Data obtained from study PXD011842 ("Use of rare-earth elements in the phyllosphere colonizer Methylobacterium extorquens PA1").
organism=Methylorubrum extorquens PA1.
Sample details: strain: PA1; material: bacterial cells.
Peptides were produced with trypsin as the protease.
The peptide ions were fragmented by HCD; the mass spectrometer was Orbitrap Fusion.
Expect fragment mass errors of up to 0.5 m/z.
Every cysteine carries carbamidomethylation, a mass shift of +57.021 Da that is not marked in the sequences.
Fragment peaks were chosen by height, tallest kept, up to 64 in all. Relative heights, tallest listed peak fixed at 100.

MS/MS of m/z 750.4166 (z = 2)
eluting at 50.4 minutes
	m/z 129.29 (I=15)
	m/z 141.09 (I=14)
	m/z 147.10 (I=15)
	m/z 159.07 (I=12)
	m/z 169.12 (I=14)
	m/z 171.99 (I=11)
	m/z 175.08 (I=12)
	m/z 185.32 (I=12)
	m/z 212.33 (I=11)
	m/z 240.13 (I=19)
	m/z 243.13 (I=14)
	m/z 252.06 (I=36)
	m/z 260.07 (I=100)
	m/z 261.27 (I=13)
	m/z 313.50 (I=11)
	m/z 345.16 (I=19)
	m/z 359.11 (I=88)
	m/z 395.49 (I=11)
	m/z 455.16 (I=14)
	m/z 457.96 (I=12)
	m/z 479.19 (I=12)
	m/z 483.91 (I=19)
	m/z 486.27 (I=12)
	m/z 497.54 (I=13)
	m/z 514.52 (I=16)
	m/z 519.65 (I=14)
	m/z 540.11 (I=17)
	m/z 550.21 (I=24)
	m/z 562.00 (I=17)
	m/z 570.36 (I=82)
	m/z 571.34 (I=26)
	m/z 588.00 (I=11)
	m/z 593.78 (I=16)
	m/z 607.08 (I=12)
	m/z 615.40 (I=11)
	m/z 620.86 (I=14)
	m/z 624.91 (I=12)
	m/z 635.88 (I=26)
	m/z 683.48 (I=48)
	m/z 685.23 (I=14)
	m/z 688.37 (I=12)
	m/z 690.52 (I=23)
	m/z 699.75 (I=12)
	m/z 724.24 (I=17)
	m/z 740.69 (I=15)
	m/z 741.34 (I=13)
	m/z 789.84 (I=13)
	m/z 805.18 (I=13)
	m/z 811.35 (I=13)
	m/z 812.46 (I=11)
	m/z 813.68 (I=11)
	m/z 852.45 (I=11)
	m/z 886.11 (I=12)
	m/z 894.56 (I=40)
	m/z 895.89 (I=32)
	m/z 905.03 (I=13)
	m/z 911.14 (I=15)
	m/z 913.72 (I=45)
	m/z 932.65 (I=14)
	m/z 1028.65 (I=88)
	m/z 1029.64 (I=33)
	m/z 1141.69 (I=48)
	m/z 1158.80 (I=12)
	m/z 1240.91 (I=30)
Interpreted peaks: 175.08 [y1], 570.36 [y5], 683.48 [y6], 913.72 [y8], 1028.65 [y9], 1141.69 [y10], 1240.91 [y11], 620.86 [y11^2], 685.23 [y12^2], 260.07 [b2], 359.11 [b3], 688.37 [b6], 243.13 [b2-17], 455.16 [b4-17 or y4-18], 741.34 [precursor-18^2], 571.34 [y5 iso1], 1029.64 [y9 iso1]
Best candidate: MQVIDTEIPAVKR [0.99]
Modifications: none
Monoisotopic mass: 1498.8177 Da
Bonds covered: 9 of 12
Measured neutral mass: 1498.819 Da